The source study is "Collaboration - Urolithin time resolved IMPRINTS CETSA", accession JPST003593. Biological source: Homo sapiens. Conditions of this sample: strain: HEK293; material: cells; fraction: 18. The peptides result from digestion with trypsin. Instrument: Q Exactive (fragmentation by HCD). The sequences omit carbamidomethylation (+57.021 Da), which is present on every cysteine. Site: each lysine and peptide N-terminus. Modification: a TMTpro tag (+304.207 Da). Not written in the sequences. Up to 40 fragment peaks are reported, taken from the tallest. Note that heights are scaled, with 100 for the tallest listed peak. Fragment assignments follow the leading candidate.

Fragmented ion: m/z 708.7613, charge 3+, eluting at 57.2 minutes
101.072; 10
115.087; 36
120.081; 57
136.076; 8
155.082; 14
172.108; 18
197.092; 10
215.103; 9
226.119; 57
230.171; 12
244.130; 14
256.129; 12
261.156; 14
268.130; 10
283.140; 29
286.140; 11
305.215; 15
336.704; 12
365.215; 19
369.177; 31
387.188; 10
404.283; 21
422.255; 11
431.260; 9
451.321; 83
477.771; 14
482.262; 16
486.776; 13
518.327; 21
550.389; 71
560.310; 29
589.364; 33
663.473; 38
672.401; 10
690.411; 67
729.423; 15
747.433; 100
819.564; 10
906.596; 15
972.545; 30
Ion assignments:
451.32: y1 +K
550.39: y2 +V
663.47: y3 +I
819.56: y5 +GV
906.60: y6 +S
404.28: b1 +V
518.33: b2 +N
589.36: b3 +A
690.41: b4 +T
747.43: b5 +G
972.55: b7 +PQ
672.40: b4-H2O
729.42: b5-H2O
155.08: int GP
226.12: int PQ
244.13: int VSG
256.13: int TGP
283.14: int GPQ
101.07: immonium Q
120.08: immonium F
305.22: whole tag
Match: VNATGPQFVSGVIVK [99%]
PTMs: only the fixed ones
Chemical formula: C85[13C]14H164N20[15N]4O26
Share of listed intensity explained: 71%
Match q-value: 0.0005
Protein match: La-related protein 7 (LARP7, Q4G0J3)
Residues: 444-458
Protein's organism: Homo sapiens
Residues whose order the peaks leave open: P6-Q7, F8-V9, G11-V12